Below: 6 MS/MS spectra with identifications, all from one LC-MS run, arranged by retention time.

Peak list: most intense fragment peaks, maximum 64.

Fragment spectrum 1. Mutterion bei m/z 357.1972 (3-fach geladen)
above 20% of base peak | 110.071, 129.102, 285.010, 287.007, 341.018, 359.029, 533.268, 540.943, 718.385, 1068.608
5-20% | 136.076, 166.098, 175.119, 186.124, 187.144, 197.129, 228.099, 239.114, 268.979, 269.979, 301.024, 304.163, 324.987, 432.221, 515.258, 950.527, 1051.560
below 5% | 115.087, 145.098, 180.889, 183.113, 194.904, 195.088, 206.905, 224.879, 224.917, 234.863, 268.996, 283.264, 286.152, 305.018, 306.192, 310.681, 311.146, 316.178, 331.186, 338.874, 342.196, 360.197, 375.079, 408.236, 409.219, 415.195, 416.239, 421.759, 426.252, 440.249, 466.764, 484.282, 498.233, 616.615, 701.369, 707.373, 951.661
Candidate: HTLGKTQER
P(correct): 0.99
Chemical formula: C44H76N16O15
Precursor error: +2.0 ppm
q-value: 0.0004
Observed mass: 1068.570 Da
Order not shown by the fragments: none
Ion assignments: 175.119 y1 | 304.163 y2 | 432.221 y3 | 533.268 y4 | 331.186 y5++ | 718.385 y6 | 416.239 y7++ | 466.764 y8++ | 239.114 b2 | 409.219 b4 | 286.152 y2-H2O | 415.195 y3-NH3 | 515.258 y4-H2O | 310.681 b6-H2O++ | 110.071 imm. H

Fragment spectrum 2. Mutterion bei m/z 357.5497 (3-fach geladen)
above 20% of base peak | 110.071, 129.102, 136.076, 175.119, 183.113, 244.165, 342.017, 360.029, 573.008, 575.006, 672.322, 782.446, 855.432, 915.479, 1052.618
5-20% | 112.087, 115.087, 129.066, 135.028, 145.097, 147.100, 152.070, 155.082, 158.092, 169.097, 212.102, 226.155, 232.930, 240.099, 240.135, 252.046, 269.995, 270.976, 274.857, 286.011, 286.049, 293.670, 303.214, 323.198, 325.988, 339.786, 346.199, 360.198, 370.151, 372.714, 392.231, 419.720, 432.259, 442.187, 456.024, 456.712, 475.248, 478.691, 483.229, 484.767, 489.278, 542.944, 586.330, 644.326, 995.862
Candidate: KEVKPGEKR
P(correct): 0.90
Chemical formula: C46H83N15O14
Precursor error: +2.7 ppm
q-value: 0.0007
Observed mass: 1069.627 Da
Order not shown by the fragments: K1-K4
Ion assignments: 175.119 y1 | 303.214 y2 | 432.259 y3 | 489.278 y4 | 586.330 y5 | 293.670 y5++ | 158.092 y1-NH3 | 240.135 b2-H2O | 112.087 imm. R-NH3

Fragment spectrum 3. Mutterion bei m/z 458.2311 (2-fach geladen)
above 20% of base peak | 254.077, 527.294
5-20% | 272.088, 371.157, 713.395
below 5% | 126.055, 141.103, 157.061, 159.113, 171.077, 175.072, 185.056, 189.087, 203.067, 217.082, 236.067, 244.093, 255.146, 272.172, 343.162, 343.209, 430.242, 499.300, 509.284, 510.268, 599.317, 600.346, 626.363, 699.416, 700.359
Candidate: DSSVPSAPR
P(correct): 0.99
Chemical formula: C37H62N12O15
Precursor error: +2.1 ppm
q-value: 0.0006
Observed mass: 914.448 Da
Order not shown by the fragments: D1-S2, P8-R9
Ion assignments: 272.172 y2 | 343.209 y3 | 430.242 y4 | 527.294 y5 | 626.363 y6 | 713.395 y7 | 203.067 b2 | 255.146 y2-NH3 | 509.284 y5-H2O | 510.268 y5-NH3 | 185.056 b2-H2O | 272.088 b3-H2O | 371.157 b4-H2O | 175.072 a2

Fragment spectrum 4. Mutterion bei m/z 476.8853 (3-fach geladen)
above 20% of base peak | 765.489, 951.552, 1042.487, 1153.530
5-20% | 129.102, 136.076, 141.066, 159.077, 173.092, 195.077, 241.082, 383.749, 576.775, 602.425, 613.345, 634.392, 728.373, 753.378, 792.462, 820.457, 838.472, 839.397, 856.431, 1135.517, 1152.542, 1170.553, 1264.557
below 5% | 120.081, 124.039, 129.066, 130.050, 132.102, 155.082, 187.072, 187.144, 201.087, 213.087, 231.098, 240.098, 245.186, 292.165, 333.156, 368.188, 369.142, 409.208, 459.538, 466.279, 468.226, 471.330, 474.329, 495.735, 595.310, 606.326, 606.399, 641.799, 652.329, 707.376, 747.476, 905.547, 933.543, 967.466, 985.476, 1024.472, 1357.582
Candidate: EEQGEQDFRKY
P(correct): 0.99
Chemical formula: C61H89N17O23
Precursor error: +1.6 ppm
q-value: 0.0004
Observed mass: 1427.634 Da
Order not shown by the fragments: R9-Y11
Ion assignments: 466.279 y3 | 613.345 y4 | 728.373 y5 | 856.431 y6 | 985.476 y7 | 1042.487 y8 | 1170.553 y9 | 292.165 y2-H2O | 839.397 y6-NH3 | 967.466 y7-H2O | 1152.542 y9-H2O | 1153.530 y9-NH3 | 576.775 y9-H2O++ | 241.082 b2-H2O | 369.142 b3-H2O | 231.098 a2 | 120.081 imm. F | 136.076 imm. Y
Looks chimeric with: GEYKKTLL/2 at m/z 476.28, with 132.102 y1 | 187.072 b2 | 245.186 y2 | 474.329 y4 | 602.425 y5 | 606.326 b5 | 707.376 b6 | 765.489 y6 | 820.457 b7

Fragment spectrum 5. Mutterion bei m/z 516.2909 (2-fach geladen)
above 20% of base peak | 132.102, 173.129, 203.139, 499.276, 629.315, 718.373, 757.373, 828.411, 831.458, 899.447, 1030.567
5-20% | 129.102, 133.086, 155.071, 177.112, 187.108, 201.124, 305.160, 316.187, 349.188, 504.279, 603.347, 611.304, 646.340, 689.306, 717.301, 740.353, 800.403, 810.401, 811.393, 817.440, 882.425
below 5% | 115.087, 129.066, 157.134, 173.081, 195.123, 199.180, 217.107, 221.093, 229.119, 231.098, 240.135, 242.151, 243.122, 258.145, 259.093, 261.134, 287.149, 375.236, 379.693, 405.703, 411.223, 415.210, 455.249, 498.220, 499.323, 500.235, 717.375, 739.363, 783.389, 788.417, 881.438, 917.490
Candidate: TVIDVEVTR
P(correct): 0.99
Chemical formula: C44H78N12O16
Precursor error: +1.3 ppm
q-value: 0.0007
Observed mass: 1030.567 Da
Order not shown by the fragments: T1-V2, V7-R9
Ion assignments: 375.236 y3 | 504.279 y4 | 603.347 y5 | 718.373 y6 | 831.458 y7 | 201.124 b2 | 411.223 b4-H2O | 173.129 a2

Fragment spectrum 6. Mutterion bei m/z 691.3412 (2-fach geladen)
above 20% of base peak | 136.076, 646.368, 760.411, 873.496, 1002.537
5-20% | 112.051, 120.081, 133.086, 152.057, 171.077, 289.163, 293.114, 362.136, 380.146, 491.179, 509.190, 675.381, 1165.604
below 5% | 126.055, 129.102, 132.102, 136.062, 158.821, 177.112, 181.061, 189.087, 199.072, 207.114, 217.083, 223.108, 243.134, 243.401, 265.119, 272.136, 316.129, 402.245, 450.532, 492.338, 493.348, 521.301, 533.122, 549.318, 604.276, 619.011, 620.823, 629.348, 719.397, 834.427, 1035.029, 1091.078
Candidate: ESYELNPFINR
P(correct): 0.99
Chemical formula: C62H92N16O20
Precursor error: +0.3 ppm
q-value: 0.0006
Observed mass: 1380.668 Da
Order not shown by the fragments: E1-S2, N10-R11
Ion assignments: 289.163 y2 | 402.245 y3 | 549.318 y4 | 646.368 y5 | 760.411 y6 | 873.496 y7 | 1002.537 y8 | 1165.604 y9 | 217.083 b2 | 380.146 b3 | 509.190 b4 | 272.136 y2-NH3 | 629.348 y5-NH3 | 199.072 b2-H2O | 362.136 b3-H2O | 491.179 b4-H2O | 189.087 a2 | 243.134 EL internal | 265.119 YE-CO internal | 293.114 YE internal | 120.081 imm. F | 136.076 imm. Y

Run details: The biological material was derived from Homo sapiens. HLA class I immunopeptidomics of primary colorectal tumours was combined with matched RNA-seq. The aim was to find tumour-associated and aberrantly expressed tumour-specific antigens, and to test whether microsatellite-stable tumours are antigen poor compared with microsatellite-unstable ones. Each tumour gave one immunoprecipitation, injected twice. Recorded for this sample: material: primary tumor tissue (colon); clinical group: colorectal adenocarcinoma; extract: HLA class I peptides (W6/32 immunoprecipitation). Note that the peptides were measured with no protease digestion. Mass spectrometer: Orbitrap Ascend.